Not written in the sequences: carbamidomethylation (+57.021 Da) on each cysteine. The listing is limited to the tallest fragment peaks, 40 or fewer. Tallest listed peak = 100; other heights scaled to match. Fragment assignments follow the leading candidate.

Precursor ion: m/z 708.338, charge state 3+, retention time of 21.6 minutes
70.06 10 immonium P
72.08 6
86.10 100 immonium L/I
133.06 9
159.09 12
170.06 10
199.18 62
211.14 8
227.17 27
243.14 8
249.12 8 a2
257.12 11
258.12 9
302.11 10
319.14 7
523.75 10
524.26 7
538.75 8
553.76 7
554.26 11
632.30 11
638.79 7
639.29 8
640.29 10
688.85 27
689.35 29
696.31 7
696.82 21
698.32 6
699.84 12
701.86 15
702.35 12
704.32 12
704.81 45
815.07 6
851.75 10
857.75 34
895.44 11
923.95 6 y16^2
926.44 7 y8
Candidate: EFSTSCKPFISGLNFCTK (0.60)
Observed mass: 2121.992 Da

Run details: The digestion used trypsin. Method used for fragmentation: CID.